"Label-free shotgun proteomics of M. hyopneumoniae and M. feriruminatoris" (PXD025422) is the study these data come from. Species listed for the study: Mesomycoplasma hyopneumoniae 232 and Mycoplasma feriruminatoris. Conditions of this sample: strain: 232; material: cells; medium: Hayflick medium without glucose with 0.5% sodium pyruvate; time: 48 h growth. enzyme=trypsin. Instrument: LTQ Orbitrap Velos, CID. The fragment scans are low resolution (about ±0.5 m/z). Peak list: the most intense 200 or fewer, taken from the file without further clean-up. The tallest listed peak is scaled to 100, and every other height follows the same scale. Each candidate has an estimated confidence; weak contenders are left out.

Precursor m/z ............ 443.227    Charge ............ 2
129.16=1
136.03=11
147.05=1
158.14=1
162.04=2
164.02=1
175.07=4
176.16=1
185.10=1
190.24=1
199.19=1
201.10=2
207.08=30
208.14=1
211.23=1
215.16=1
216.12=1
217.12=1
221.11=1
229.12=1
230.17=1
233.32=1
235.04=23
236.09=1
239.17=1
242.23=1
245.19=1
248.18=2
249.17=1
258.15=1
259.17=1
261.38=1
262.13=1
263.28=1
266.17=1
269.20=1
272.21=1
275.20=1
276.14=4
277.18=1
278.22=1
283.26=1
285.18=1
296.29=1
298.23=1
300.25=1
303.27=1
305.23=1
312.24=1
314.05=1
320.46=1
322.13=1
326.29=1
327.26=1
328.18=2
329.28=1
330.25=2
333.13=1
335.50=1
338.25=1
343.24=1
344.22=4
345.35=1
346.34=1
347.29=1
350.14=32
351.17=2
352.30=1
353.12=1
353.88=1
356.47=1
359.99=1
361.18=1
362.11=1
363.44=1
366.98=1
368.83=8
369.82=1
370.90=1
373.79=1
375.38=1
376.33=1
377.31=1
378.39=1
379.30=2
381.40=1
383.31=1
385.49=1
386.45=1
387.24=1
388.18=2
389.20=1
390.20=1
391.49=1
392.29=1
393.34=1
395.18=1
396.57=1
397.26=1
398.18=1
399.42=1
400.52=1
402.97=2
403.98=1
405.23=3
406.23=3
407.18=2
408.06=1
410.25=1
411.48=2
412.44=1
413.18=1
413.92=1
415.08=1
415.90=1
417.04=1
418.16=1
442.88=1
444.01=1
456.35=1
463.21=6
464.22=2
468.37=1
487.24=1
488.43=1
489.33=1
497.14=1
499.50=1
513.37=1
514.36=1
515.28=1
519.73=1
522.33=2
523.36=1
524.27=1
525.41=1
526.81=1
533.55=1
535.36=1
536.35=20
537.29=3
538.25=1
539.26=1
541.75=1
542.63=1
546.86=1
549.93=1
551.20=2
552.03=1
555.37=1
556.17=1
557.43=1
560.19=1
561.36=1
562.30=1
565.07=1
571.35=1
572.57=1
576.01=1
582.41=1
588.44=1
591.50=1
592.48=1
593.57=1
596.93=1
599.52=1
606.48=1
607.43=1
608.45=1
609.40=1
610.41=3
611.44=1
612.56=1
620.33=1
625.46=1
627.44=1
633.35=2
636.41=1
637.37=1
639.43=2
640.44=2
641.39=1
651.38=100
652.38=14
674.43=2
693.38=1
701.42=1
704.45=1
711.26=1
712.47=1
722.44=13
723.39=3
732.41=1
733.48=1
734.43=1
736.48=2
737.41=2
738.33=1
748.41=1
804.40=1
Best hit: YADIFTR
Est. probability: 0.99
Elemental formula: C41H60N10O12; Cleavages seen: 6 of 6; Species: Mesomycoplasma hyopneumoniae; Precursor neutral mass: 884.439 Da; Stretches of unproven order: none
Fragment matches:
y1	175.07
y2	276.14
y4	536.35
y5	651.38
y6	722.44
b2	235.04
b3	350.14
b4	463.21
b5	610.41
y3-H2O	405.23
y3-NH3	406.23
a2	207.08
b3 iso1	351.17
b4 iso1	464.22
y4 iso1	537.29
b5 iso1	611.44
y5 iso1	652.38
y6 iso1	723.39